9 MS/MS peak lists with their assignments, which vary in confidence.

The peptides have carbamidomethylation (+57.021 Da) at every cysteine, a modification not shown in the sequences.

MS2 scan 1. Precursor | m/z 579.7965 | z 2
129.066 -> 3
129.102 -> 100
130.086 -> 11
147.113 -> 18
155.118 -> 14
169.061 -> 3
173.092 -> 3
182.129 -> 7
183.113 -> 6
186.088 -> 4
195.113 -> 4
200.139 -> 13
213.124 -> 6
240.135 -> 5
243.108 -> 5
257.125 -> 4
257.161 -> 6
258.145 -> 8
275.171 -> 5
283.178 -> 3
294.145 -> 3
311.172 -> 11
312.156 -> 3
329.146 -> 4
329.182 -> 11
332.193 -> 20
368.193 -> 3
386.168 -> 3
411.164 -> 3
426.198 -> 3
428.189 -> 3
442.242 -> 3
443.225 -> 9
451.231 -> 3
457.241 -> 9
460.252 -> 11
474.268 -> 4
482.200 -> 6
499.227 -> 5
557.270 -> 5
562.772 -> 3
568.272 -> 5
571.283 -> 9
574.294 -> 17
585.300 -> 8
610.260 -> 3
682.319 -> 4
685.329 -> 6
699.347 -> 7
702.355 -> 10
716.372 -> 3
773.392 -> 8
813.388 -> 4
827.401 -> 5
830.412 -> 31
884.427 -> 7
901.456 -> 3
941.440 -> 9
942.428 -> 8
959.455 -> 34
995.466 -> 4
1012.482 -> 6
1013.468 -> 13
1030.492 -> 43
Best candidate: KAEGAQNQGQK (confident)
Error: -0.4 ppm
Assignments: 129.066 [internal-GA], 129.102 [y1-H2O+], 130.086 [y1-NH3+], 147.113 [y1+], 182.129 [b2-H2O+], 183.113 [b2-NH3+], 186.088 [internal-QG], 200.139 [b2+], 243.108 [internal-QN], 257.125 [internal-GAQ], 257.161 [y2-H2O+], 258.145 [y2-NH3+], 275.171 [y2+], 311.172 [b3-H2O+], 312.156 [b3-NH3+], 329.146 [internal-AEGA], 329.182 [b3+], 332.193 [y3+], 368.193 [b4-H2O+], 386.168 [internal-EGAQ], 428.189 [internal-QNQG], 442.242 [y4-H2O+], 443.225 [y4-NH3+], 457.241 [b5+], 460.252 [y4+], 557.270 [y5-NH3+], 568.272 [b6-NH3+], 571.283 [parent-NH3++], 574.294 [y5+], 585.300 [b6+], 682.319 [b7-NH3+], 685.329 [y6-NH3+], 699.347 [b7+], 702.355 [y6+], 773.392 [y7+], 813.388 [y8-NH3+], 827.401 [b8+], 830.412 [y8+], 884.427 [b9+], 941.440 [y9-H2O+], 942.428 [y9-NH3+], 959.455 [y9+], 1012.482 [b10+], 1013.468 [y10-NH3+], 1030.492 [y10+]

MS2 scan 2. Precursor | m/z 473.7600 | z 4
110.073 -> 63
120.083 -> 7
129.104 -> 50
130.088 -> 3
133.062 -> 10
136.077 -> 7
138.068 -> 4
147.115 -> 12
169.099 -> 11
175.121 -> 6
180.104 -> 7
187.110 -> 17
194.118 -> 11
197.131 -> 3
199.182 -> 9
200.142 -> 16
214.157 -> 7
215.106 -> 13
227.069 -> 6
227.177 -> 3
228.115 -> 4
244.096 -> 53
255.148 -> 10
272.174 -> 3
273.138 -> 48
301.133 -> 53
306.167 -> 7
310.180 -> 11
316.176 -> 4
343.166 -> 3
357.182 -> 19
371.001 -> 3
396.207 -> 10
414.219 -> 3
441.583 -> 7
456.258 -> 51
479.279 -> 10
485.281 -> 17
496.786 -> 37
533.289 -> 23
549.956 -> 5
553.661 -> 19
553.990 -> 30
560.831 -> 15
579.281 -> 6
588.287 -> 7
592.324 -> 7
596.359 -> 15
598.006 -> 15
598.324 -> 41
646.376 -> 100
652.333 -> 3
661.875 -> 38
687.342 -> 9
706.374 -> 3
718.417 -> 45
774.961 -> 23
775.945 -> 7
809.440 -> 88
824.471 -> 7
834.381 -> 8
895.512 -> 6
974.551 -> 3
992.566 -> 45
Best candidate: VDQIIMAKPAGGPKPPSGK with an M+1 precursor (fairly confident)
Assignments: 129.104 [y1-H2O+], 130.088 [y1-NH3+], 147.115 [y1+], 187.110 [a2+], 215.106 [b2+], 316.176 [internal-IMA], 343.166 [b3+], 357.182 [internal-DQI], 441.583 [y14+++], 479.279 [y15+++], 485.281 [y5+], 496.786 [y11++], 560.831 [y12++], 596.359 [y13++], 598.006 [y18+++], 661.875 [y14++], 718.417 [y15++], 774.961 [y16++], 824.471 [y9+], 895.512 [y10+], 974.551 [y11-H2O+], 992.566 [y11+]

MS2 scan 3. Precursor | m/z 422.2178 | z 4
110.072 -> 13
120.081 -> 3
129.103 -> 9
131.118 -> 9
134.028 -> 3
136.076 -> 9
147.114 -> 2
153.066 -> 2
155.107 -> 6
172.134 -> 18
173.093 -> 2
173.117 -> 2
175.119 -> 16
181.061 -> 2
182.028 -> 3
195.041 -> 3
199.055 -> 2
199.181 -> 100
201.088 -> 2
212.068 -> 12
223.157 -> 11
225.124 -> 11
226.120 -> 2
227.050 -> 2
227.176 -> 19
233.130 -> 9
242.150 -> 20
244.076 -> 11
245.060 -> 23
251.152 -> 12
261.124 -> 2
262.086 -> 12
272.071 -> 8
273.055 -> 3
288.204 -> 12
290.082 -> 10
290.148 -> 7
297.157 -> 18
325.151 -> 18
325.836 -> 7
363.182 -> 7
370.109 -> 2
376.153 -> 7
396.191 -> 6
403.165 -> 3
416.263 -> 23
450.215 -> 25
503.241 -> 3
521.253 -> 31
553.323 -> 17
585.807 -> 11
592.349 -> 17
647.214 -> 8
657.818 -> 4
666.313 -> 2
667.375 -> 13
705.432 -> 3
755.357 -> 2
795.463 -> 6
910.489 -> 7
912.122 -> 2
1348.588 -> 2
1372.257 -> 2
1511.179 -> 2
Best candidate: LLQ(deam)CPYDKNHQIR (confident)
Error: +3.9 ppm
Assignments: 110.072 [immonium H], 136.076 [immonium Y], 175.119 [y1+], 199.181 [a2+], 227.176 [b2+], 288.204 [y2+], 376.153 [internal-PYD], 403.165 [internal-LQ(deam)C], 416.263 [y3+], 553.323 [y4+], 585.807 [y9++], 795.463 [y6+], 910.489 [y7+]

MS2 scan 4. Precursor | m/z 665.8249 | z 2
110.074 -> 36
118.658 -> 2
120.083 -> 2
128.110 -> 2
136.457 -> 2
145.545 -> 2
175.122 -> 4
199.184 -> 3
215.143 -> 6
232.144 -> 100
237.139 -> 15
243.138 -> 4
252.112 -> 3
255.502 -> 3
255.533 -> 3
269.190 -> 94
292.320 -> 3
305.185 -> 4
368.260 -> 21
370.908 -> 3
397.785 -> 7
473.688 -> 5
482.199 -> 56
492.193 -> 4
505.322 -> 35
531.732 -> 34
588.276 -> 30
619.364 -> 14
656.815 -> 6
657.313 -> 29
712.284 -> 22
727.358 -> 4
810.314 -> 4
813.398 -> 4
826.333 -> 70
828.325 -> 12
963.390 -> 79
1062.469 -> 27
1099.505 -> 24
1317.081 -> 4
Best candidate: (carb)-PQVHCIASYGR (tentative)
Assignments: 110.074 [immonium H], 175.122 [y1+], 232.144 [y2+], 656.815 [parent-H2O++], 657.313 [parent-NH3++], 1099.505 [b9+]

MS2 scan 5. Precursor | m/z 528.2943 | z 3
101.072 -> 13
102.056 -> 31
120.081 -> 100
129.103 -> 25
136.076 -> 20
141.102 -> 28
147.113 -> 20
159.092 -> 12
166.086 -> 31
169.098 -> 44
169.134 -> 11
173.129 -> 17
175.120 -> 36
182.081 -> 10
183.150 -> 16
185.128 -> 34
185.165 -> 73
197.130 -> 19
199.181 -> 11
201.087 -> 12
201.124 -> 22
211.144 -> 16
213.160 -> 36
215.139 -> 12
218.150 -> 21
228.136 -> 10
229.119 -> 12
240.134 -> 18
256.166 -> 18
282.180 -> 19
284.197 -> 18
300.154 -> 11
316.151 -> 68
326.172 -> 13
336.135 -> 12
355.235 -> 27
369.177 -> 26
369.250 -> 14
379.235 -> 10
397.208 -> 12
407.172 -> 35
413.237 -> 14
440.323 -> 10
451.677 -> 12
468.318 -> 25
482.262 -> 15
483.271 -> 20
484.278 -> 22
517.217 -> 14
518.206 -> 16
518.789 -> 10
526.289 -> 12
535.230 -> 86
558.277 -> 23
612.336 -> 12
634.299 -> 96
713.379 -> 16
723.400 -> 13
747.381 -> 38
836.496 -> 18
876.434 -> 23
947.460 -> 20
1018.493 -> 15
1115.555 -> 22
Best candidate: VLAALPAAELVQ(deam)ACR (confident)
Error: +3.9 ppm
Assignments: 102.056 [immonium E], 175.120 [y1+], 185.165 [a2+], 213.160 [b2+], 240.134 [internal-PAA], 256.166 [internal-LAA], 282.180 [internal-ALP], 284.197 [b3+], 300.154 [internal-VQ(deam)A], 355.235 [b4+], 369.177 [internal-PAAE], 369.250 [internal-LAAL], 413.237 [internal-AELV], 440.323 [a5+], 468.318 [b5+], 482.262 [internal-PAAEL], 517.217 [y4-H2O+], 518.206 [y4-NH3+], 535.230 [y4+], 558.277 [y10++], 634.299 [y5+], 747.381 [y6+], 836.496 [b9+], 876.434 [y7+], 947.460 [y8+], 1018.493 [y9+], 1115.555 [y10+]

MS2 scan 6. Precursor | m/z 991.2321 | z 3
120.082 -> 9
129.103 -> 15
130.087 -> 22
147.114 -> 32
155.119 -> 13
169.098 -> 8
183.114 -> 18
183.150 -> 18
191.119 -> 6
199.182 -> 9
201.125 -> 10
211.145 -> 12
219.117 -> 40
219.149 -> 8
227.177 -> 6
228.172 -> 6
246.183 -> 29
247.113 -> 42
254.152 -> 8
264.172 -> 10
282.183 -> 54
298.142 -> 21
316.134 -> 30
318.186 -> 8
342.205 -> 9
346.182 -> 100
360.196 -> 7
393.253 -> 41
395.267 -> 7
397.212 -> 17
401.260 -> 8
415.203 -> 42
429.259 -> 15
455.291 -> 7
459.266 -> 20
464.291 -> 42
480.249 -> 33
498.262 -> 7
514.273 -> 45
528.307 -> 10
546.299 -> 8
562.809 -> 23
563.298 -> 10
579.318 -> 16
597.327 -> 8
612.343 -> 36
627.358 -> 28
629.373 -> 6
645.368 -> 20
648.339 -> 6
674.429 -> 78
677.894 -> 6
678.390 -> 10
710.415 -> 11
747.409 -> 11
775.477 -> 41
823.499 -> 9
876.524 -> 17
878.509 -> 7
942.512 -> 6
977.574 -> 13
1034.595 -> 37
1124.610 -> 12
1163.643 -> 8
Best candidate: M(ox)VVLSVPAEVTVILLDIEGTTTPIAFVK (confident)
Error: +4.8 ppm
Assignments: 120.082 [immonium F], 129.103 [y1-H2O+], 130.087 [y1-NH3+], 147.114 [y1+], 169.098 [internal-PA], 183.114 [b2-CH4SO+], 183.150 [internal-PI-CO], 199.182 [internal-IL-CO], 201.125 [internal-LS], 211.145 [internal-PI], 219.117 [a2+], 227.177 [internal-IL], 228.172 [y2-H2O+], 246.183 [y2+], 247.113 [b2+], 282.183 [b3-CH4SO+], 298.142 [internal-PAE], 318.186 [a3+], 342.205 [internal-LLD], 346.182 [b3+], 393.253 [y3+], 395.267 [b4-CH4SO+], 397.212 [internal-VPAE], 455.291 [internal-ILLD], 459.266 [b4+], 464.291 [y4+], 498.262 [internal-PAEVT], 546.299 [b5+], 597.327 [internal-PAEVTV], 627.358 [b6-H2O+], 645.368 [b6+], 674.429 [y6+], 775.477 [y7+], 876.524 [y8+], 878.509 [b9-CH4SO+], 942.512 [b9+], 977.574 [y9+], 1034.595 [y10+], 1124.610 [b11-H2O+], 1163.643 [y11+]

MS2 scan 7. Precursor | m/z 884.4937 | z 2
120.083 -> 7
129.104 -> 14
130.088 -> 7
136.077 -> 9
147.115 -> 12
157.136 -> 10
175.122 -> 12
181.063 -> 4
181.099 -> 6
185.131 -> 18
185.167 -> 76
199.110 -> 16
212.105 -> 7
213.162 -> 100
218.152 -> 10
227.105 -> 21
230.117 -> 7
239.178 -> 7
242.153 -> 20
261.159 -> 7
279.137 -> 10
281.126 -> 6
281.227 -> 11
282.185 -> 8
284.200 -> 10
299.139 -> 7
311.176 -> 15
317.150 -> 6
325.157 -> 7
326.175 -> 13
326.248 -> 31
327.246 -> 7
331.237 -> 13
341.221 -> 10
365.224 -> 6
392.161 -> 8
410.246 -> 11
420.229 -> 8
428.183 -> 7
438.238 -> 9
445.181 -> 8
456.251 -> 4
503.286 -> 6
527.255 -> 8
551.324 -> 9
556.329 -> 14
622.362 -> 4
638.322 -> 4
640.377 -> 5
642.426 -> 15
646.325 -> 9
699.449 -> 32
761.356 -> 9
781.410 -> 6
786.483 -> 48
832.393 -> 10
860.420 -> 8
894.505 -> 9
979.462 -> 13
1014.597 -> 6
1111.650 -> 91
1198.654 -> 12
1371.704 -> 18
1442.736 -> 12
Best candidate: (carb)-IVLAGCPEVSGPTLLAK (confident)
Error: +7.2 ppm
Assignments: 129.104 [a1+], 130.088 [y1-NH3+], 147.115 [y1+], 218.152 [y2+], 242.153 [internal-LAG], 284.200 [internal-VLA], 326.175 [internal-PEV], 331.237 [y3+], 341.221 [internal-VLAG], 556.329 [y11++], 642.426 [y6+], 699.449 [y7+], 786.483 [y8+], 1014.597 [y10+], 1111.650 [y11+]

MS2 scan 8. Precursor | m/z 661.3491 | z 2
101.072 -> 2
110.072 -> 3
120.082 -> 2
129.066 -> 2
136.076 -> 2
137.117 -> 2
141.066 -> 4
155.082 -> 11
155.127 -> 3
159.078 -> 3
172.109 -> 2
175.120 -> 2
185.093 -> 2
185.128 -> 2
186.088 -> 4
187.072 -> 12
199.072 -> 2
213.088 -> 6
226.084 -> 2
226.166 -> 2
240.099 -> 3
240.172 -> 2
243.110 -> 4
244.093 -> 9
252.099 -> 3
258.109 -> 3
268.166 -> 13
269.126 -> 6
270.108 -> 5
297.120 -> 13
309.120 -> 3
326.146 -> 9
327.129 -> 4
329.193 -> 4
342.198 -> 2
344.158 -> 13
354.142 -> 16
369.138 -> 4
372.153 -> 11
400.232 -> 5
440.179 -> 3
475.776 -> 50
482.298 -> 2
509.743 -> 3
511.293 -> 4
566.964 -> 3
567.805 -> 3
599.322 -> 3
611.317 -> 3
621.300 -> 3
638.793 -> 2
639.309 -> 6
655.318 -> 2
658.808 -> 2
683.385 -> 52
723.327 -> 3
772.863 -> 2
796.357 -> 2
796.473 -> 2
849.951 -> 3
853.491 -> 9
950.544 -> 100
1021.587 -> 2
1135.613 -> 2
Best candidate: TRAPGLSSQHPK(carb) (tentative)
Assignments: 101.072 [immonium Q], 110.072 [immonium H], 172.109 [y1-H2O+], 329.193 [b3+], 342.198 [b7++], 621.300 [y5-H2O+], 639.309 [y5+], 683.385 [b7+]

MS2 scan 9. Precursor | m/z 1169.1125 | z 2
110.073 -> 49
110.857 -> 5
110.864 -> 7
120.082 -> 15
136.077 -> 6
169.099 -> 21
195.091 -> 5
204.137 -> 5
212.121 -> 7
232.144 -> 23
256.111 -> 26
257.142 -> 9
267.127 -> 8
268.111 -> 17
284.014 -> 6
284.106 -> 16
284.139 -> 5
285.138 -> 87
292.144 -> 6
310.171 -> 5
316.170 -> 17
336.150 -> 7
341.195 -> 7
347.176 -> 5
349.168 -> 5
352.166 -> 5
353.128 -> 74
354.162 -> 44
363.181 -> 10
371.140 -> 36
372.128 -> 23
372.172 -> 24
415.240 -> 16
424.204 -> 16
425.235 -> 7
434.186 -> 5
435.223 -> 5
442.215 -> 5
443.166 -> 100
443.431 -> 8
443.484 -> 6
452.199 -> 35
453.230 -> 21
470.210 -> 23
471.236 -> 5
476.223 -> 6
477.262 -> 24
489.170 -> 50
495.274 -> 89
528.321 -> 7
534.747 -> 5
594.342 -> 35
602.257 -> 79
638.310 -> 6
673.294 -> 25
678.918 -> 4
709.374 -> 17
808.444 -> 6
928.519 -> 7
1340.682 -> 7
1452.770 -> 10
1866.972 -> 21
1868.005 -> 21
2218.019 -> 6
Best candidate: FHSVPAFVLATDLMVDVPGHGK (fairly confident)
Error: +5.0 ppm
Assignments: 110.073 [immonium H], 120.082 [immonium F], 204.137 [y2+], 257.142 [a2+], 267.127 [b2-H2O+], 285.138 [b2+], 292.144 [internal-PGH], 316.170 [internal-PAF], 341.195 [y3+], 349.168 [internal-PGHG], 354.162 [b3-H2O+], 372.172 [b3+], 415.240 [internal-VPAF], 453.230 [b4-H2O+], 471.236 [b4+], 495.274 [y5+], 528.321 [internal-PAFVL], 594.342 [y6+], 709.374 [y7+], 808.444 [y8+], 1452.770 [y14+], 1866.972 [y18+]

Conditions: The sample analysed here came from Homo sapiens. The sample was digested using trypsin. Fragmented by HCD.